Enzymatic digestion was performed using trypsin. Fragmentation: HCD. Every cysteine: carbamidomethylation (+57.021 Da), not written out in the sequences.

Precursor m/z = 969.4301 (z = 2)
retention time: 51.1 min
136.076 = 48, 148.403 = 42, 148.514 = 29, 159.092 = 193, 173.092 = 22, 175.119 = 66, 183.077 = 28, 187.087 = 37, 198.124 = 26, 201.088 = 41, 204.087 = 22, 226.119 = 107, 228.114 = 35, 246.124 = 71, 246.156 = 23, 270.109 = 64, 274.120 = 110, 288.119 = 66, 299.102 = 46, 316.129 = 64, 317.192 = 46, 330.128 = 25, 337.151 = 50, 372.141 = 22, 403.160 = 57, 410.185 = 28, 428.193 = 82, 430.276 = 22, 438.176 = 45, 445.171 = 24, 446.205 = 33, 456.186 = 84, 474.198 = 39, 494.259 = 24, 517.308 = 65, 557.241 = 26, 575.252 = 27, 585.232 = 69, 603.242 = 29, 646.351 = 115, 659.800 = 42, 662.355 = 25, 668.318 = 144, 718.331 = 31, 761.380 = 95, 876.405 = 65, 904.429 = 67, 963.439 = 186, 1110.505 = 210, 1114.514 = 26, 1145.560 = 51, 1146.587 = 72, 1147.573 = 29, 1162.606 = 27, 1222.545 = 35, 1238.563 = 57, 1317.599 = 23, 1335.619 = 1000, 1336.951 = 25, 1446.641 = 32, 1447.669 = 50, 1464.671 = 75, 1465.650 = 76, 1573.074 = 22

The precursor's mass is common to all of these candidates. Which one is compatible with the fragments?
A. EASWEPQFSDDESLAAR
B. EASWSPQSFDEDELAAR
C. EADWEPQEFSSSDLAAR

The answer is EASWEPQFSDDESLAAR, option A.

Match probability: 99%
Peak assignments: 159.092 imm. W, 173.092 a2, 175.119 y1, 183.077 b2-H2O, 198.124 internal PQ-CO, 201.088 b2, 226.119 internal PQ, 246.124 internal SW-CO, 246.156 y2, 270.109 b3-H2O, 274.120 internal SW, 288.119 b3, 316.129 internal WE, 317.192 y3, 403.160 internal SWE, 430.276 y4, 446.205 a4, 456.186 b4-H2O, 474.198 b4, 517.308 y5, 585.232 b5-H2O, 603.242 b5, 646.351 y6, 659.800 y12-NH3++, 668.318 y12++, 761.380 y7, 876.405 y8, 963.439 y9, 1110.505 y10, 1238.563 y11, 1317.599 y12-H2O, 1335.619 y12, 1446.641 y13-H2O, 1464.671 y13